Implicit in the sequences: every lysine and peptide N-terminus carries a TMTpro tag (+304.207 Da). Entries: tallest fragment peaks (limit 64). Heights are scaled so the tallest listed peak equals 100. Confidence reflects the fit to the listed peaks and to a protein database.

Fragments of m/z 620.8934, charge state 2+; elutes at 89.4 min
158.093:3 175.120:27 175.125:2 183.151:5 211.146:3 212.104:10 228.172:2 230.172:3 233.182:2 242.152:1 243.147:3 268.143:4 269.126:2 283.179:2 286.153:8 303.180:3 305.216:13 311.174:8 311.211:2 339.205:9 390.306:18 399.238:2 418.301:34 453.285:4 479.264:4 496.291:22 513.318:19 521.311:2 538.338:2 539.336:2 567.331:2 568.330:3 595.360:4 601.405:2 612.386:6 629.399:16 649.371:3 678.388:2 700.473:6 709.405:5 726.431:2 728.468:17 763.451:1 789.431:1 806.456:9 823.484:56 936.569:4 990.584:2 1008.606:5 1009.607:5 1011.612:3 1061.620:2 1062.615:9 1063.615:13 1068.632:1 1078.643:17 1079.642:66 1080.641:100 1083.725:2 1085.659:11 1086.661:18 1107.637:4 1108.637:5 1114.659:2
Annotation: 175.12: y1; 303.18: y2; 513.32: y4; 612.39: y5; 726.43: y6; 823.48: y7; 418.30: b1; 629.40: b3; 728.47: b4; 158.09: y1-NH3; 286.15: y2-NH3; 399.24: y3-NH3; 496.29: y4-NH3; 595.36: y5-NH3; 709.41: y6-NH3; 806.46: y7-NH3; 390.31: a1; 601.41: a3; 700.47: a4; 183.15: internal PL-CO; 211.15: internal PL; 212.10: internal PN; 242.15: internal LQ; 311.17: internal PNV; 339.21: internal PLQ; 521.31: internal PNVPL; 649.37: internal PNVPLQ; 305.22: cleaved tag
Best candidate: LPNVPLQR
How sure: secure, 99%
Modifications: only the fixed ones
Calculated monoisotopic mass: 1239.7624 Da
Bonds covered: 6 of 7
Species: Mus musculus
Residues the ladder does not order: P5-L6

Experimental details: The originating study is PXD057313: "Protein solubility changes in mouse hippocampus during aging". The sample was prepared from Mus musculus. The study examines how protein solubility changes in the mouse hippocampus during aging, profiling soluble and insoluble protein fractions. Samples from different ages and fractions were labelled with 18-plex TMT, pooled, and fractionated by basic pH reverse phase chromatography, so each run holds all conditions. Conditions of this sample: run type: fraction series; material: hippocampus; fraction: 6. Proteins were cut into peptides with trypsin. Instrument used: Orbitrap Exploris 480. Fragmentation used: HCD.